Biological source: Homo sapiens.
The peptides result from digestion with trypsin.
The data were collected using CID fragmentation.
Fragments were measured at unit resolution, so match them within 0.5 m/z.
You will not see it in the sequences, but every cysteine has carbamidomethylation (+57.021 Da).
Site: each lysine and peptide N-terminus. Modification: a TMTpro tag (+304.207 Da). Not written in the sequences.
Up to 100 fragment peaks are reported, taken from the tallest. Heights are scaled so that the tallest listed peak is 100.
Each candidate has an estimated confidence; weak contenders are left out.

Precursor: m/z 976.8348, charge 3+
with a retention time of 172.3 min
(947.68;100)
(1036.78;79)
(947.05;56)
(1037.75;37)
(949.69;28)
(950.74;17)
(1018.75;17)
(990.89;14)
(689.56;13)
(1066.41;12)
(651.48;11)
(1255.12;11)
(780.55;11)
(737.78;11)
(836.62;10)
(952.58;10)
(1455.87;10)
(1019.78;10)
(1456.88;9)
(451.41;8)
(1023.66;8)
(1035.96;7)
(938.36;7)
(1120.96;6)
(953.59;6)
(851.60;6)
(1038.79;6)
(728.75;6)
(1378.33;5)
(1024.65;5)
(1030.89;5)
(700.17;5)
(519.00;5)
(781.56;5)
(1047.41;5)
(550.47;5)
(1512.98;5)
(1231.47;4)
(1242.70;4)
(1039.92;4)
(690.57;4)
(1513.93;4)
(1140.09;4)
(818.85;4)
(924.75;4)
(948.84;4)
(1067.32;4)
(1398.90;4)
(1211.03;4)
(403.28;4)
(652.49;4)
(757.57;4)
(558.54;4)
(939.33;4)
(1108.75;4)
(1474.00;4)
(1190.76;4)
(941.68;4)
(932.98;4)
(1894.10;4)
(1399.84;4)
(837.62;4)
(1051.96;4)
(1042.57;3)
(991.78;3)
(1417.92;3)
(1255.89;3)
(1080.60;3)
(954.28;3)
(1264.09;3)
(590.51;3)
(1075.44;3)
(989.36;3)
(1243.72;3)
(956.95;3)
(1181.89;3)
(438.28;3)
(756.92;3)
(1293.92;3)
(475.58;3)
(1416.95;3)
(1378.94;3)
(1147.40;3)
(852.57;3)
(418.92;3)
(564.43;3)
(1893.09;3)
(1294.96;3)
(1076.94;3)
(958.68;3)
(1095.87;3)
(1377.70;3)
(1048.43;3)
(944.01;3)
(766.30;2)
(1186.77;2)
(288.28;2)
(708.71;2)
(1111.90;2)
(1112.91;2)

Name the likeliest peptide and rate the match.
{"ADVVFLSPPWGGPDYATAETFDIR": "99%"}

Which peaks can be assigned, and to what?
288.28 = y2 | 403.28 = y3 | 550.47 = y4 | 651.48 = y5 | 780.55 = y6 | 851.60 = y7 | 952.58 = y8 | 1023.66 = y9 | 1186.77 = y10 | 1455.87 = y13 | 1893.09 = y17 | 947.05 = y17++ | 990.89 = y18++ | 590.51 = b3 | 689.56 = b4 | 836.62 = b5 | 949.69 = b6 | 1036.78 = b7 | 1416.95 = b10 | 1474.00 = b11 | 737.78 = b11++ | 1018.75 = b7-H2O | 1066.41 = b18-H2O++ | 1255.12 = b21-H2O++ or b21-NH3++ | 652.49 = y5 iso1 | 690.57 = b4 iso1 | 781.56 = y6 iso1 | 837.62 = b5 iso1 | 852.57 = y7 iso1 | 950.74 = b6 iso1 | 1019.78 = b7-H2O iso1 | 1024.65 = y9 iso1 | 1037.75 = b7 iso1 | 1456.88 = y13 iso1 | 1894.10 = y17 iso1

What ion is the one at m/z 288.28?
The signal at m/z 288.28 corresponds to y2, namely the last 2 residues (IR), charge 1+.